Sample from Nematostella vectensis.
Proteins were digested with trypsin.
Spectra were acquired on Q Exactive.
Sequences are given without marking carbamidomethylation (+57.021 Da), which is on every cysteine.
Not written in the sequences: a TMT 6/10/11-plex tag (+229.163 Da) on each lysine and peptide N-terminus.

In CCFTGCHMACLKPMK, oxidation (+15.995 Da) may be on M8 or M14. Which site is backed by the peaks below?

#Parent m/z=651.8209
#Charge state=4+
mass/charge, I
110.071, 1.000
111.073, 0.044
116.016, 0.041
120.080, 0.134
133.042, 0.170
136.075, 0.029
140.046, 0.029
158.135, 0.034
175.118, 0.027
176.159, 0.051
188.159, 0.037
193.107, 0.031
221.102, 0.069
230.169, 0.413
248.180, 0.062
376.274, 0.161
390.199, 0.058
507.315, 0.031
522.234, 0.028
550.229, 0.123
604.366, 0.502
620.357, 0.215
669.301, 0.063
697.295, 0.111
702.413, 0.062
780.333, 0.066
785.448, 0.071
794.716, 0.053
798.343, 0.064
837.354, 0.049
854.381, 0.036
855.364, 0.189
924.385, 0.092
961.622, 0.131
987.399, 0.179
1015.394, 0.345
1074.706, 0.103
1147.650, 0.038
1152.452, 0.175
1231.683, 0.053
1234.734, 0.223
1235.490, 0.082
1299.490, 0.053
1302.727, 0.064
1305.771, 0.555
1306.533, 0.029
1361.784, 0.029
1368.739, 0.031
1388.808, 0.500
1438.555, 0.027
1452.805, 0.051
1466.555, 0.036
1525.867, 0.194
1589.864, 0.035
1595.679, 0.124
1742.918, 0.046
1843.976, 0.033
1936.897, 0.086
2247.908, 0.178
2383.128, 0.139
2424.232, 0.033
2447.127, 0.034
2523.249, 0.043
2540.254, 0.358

Position of the modification: M8. Written out: CCFTGCHM(ox)ACLKPMK. For y3 at 604.366, y6 at 1234.734 and y7 at 1305.771, M8 gives a match and placement on M14 gives none.

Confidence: 0.99
Peak annotations: 110.071 = immonium H | 111.073 = immonium H iso1 | 120.080 = immonium F | 133.042 = immonium C(cam) | 230.169 = cleaved tag | 376.274 = y1 | 390.199 = b1 | 507.315 = y2 | 522.234 = a2 | 550.229 = b2 | 604.366 = y3 | 669.301 = a3 | 697.295 = b3 | 702.413 = int(ACLK) | 780.333 = b4-H2O | 798.343 = b4 | 837.354 = b5-H2O | 855.364 = b5 | 961.622 = y4 | 987.399 = a6 | 1015.394 = b6 | 1074.706 = y5 | 1152.452 = b7 | 1234.734 = y6 | 1235.490 = b8-CH4SO | 1299.490 = b8 | 1305.771 = y7 | 1306.533 = b9-CH4SO | 1388.808 = y8-CH4SO | 1452.805 = y8 | 1466.555 = b10-CH4SO | 1525.867 = y9-CH4SO | 1589.864 = y9 | 1742.918 = y11-CH4SO | 1843.976 = y12-CH4SO | 1936.897 = b12-CH4SO